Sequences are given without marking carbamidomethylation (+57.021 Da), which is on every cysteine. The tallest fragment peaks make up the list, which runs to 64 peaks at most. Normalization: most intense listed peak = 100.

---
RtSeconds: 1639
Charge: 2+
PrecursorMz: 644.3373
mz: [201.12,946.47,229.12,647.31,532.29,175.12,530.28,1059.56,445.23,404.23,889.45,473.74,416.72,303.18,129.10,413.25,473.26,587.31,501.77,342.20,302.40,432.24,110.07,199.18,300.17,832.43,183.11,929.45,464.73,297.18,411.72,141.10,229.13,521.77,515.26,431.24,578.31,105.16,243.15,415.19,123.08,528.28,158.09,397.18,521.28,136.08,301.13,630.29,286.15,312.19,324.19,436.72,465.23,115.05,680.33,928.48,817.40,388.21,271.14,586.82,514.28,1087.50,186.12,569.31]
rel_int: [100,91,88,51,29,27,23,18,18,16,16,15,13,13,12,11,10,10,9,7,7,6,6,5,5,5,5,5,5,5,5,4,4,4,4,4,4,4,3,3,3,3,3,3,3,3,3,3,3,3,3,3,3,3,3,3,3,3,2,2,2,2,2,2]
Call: DLLGK[GG]DQTQR - very strong
Modifications: a diglycine remnant of ubiquitin on K5
Theoretical neutral mass: 1286.6579 Da
Cleavages seen: 9 of 9
Source protein: Kinesin-like protein KIF3A (KIF3A, Q9Y496)
Taxon: Homo sapiens
Neutral mass: 1286.660 Da
Order taken from the database: none
Assignments: 158.09 [y1-NH3], 175.12 [y1], 201.12 [a2], 229.12 [b2], 286.15 [y2-NH3], 300.17 [internal GK[GG]], 303.18 [y2], 324.19 [b3-H2O], 342.20 [b3], 404.23 [y3], 413.25 [internal LGK[GG]], 415.19 [internal GK[GG]D], 436.72 [y6-NH3²⁺], 445.23 [y6²⁺], 464.73 [y7-H2O²⁺], 465.23 [y7-NH3²⁺], 473.74 [y7²⁺], 514.28 [y4-H2O], 515.26 [y4-NH3], 521.28 [y8-H2O²⁺], 521.77 [y8-NH3²⁺], 528.28 [internal LGK[GG]D], 530.28 [y8²⁺], 532.29 [y4], 578.31 [y9-NH3²⁺], 586.82 [y9²⁺], 630.29 [y5-NH3], 647.31 [y5], 889.45 [y6], 929.45 [y7-NH3], 946.47 [y7], 1059.56 [y8]

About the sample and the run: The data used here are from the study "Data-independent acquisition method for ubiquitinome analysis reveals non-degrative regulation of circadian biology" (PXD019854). Taxon: Homo sapiens. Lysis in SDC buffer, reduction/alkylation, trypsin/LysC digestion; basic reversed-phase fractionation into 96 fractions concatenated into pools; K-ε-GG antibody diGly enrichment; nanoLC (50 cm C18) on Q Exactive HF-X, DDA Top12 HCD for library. Recorded for this sample: strain: U2OS; material: cells; treatment: MG132 (proteasome inhibitor); dose: 10 µM; time: 4 h; medium: DMEM with 10% fetal bovine serum; extract: diGly (K-ε-GG) antibody enrichment; fraction: pool P1. Digestion enzyme: trypsin. Method used for fragmentation: HCD.